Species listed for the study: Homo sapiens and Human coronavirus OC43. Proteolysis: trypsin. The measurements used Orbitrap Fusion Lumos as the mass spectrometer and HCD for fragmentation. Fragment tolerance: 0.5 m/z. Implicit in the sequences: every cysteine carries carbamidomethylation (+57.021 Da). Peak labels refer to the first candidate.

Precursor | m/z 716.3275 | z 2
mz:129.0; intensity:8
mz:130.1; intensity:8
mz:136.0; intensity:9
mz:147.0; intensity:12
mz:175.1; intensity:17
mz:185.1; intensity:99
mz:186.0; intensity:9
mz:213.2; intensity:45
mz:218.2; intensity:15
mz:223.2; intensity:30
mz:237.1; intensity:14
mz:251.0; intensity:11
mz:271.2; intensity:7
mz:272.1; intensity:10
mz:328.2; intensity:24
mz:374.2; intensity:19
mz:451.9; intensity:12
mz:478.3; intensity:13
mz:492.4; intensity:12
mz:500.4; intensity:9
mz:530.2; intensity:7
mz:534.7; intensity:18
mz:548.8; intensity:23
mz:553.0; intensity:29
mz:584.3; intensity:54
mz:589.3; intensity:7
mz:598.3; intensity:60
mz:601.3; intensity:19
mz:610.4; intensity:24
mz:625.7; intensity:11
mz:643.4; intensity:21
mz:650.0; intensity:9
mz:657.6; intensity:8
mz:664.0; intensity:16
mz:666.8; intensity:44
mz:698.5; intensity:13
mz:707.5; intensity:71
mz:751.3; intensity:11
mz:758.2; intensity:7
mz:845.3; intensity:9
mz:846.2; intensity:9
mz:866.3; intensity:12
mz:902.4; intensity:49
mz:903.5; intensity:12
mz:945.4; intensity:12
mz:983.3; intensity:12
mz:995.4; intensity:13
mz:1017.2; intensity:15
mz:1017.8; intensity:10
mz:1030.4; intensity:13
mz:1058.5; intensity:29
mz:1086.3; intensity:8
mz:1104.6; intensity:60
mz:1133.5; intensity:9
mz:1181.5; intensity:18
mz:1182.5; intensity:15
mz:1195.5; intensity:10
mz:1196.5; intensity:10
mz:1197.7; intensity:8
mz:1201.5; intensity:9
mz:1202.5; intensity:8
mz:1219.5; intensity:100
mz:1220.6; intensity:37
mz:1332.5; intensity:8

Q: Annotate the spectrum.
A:
237.1,y2 +MS
374.2,y3 +H
643.4,y5 +RL
758.2,y6 +D
845.3,y7 +S
902.4,y8 +G
451.9,y8²⁺
1104.6,y10 +SD
553.0,y10²⁺
1219.5,y11 +D
610.4,y11²⁺
1332.5,y12 +L
666.8,y12²⁺
213.2,b2 +VL
328.2,b3 +D
530.2,b5 +SD
945.4,b9
1058.5,b10 +L
1195.5,b11 +H
598.3,b11²⁺
664.0,b12²⁺ +M
500.4,y9-H2O²⁺
1201.5,y11-H2O
589.3,b11-H2O²⁺
185.1,a2
707.5,precursor-H2O²⁺
903.5,y8 M+1
1220.6,y11 M+1

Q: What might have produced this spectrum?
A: VLDSDGSDRLHMS (prob. 99%)

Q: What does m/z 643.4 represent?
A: The ion y5 gives the peak at m/z 643.4; it corresponds to the last 5 residues (RLHMS), charge 1+.

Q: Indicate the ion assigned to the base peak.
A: The ion y11 accounts for m/z 1219.5: the last 11 residues (DSDGSDRLHMS), charge 1+.

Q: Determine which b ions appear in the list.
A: b2, b3, b5, b9, b10, b11 and b12.